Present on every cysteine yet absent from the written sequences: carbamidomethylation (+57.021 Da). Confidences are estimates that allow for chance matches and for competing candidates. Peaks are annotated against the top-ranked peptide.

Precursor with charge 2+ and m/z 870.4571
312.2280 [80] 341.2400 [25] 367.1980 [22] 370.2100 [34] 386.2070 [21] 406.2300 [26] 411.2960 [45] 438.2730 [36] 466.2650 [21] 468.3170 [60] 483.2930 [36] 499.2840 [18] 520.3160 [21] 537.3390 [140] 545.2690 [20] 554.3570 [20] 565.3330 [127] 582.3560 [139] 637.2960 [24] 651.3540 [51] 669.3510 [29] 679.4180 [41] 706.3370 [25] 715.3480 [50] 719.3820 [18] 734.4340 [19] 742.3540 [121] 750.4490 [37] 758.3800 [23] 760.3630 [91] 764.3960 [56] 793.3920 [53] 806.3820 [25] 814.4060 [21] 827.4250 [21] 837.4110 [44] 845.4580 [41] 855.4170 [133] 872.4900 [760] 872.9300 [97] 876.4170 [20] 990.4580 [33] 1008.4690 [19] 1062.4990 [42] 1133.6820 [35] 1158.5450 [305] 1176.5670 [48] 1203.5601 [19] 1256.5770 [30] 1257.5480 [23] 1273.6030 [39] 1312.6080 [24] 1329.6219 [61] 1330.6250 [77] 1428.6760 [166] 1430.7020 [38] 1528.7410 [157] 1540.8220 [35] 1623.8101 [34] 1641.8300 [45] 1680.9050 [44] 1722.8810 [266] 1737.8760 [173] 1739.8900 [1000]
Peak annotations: y4 (406.2300) | y7 (793.3920) | y8 (876.4170) | y9 (990.4580) | y11 (1158.5450) | y13 (1329.6219) | y14 (1428.6760) | y15 2+ (764.3960) | b3 (312.2280) | b4 (411.2960) | b5 (468.3170) | b6 (582.3560) | b7 (679.4180) | b8 (750.4490) | y13-NH3 (1312.6080) | y14-NH3 2+ (706.3370) | y16-NH3 (1623.8101) | b6-NH3 (565.3330) | VVGN internal (370.2100) | y13 iso1 (1330.6250)
Best candidate: VIVVGNPANT[Dehydrated]NCLTASK (85%)
Modified residues: dehydration on T10
Elemental formula: C74H126N22O24S
Theoretical neutral mass: 1738.9036 Da
Precursor mass error: -2.3 ppm
Explained intensity: 27%
Source protein: Malate dehydrogenase, cytoplasmic (Mdh1, P14152)
Taxon: Mus musculus
Order not fixed by the main ion series: V1-I2, N11-L13, T14-K17

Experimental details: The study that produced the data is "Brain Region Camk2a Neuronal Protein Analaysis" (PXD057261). Sample from Mus musculus. Sample details: extract: BONCAT-labelled protein enrichment (DBCO beads). Cleavage enzyme: trypsin. Run on timsTOF Pro.